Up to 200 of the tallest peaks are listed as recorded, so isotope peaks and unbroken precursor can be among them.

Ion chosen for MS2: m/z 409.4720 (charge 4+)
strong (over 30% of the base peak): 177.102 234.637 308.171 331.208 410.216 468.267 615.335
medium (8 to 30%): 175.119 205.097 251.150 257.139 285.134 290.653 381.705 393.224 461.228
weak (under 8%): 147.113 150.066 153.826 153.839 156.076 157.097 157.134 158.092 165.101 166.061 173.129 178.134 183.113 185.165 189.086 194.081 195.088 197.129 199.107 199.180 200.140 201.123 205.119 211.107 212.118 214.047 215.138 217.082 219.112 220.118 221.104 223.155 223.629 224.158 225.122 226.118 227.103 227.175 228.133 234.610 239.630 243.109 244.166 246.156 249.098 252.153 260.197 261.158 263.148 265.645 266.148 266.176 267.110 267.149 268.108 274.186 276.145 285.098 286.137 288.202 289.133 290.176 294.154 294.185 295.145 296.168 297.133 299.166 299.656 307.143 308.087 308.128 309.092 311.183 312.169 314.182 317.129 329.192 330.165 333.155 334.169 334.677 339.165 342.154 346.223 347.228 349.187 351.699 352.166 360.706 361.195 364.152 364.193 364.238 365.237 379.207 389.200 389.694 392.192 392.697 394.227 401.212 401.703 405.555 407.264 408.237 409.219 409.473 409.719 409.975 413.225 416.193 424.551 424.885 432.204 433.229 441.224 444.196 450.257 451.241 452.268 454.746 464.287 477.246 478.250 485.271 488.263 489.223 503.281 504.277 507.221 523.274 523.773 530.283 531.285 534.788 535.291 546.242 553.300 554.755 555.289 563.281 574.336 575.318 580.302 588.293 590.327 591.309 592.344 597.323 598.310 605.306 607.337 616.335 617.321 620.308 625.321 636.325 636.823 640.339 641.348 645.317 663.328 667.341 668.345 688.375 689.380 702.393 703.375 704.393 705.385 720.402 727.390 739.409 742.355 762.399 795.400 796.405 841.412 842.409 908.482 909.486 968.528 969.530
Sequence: HLLPEHIQHHFAR (0.90)
Mods: none | Formula: C75H111N25O17 | Calculated mass: 1633.8590 Da | Precursor mass error: -0.1 ppm | Intensity explained: 14% | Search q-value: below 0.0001 | Protein's organism: Rattus norvegicus | Order not fixed by the main ion series: H1-L2, P4-E5
Labelled peaks: y1 = 175.12; y2 = 246.16; y3 = 393.22; y4 = 530.28; y4^2 = 265.65; y5 = 667.34; y5^2 = 334.17; y6 = 795.40; y7 = 908.48; y7^2 = 454.75; y8^2 = 523.27; y8^3 = 349.19; y10^2 = 636.33; y10^3 = 424.55; b2 = 251.15; b3 = 364.24; b5 = 590.33; b6 = 727.39; b6^2 = 364.19; b8 = 968.53; b9^2 = 553.30; y1-NH3 = 158.09; y6-NH3^2 = 389.69; b3-H2O = 346.22; a2 = 223.16; parent^4 = 409.47; a2 M+1 = 224.16; b2 M+1 = 252.15; y4^2 M+1 = 266.15; b3-H2O M+1 = 347.23; y3 M+1 = 394.23; y10^3 M+1 = 424.89; y8^2 M+1 = 523.77; y4 M+1 = 531.29; y10^2 M+1 = 636.82; y5 M+1 = 668.35; y6 M+1 = 796.41; y7 M+1 = 909.49; b8 M+1 = 969.53
Probably co-isolated: GFFHGVR, charge 2, m/z 410.22; its peaks: b2 = 205.10; y2 = 274.19; y3 = 331.21; b3 = 352.17; y4 = 468.27; b4 = 489.22; b5 = 546.24; y5 = 615.34; b6 = 645.32; y6 = 762.40

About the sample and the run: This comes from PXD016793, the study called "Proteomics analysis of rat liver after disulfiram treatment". Species of origin: Rattus norvegicus. Sample conditions: strain: Sprague-Dawley; material: liver; treatment: none (standard diet alone); dose: 0 mg/kg body weight; medium: standard diet; time: 12 weeks. Proteins were subjected to digestion with trypsin. Instrument and fragmentation method: Q Exactive, HCD.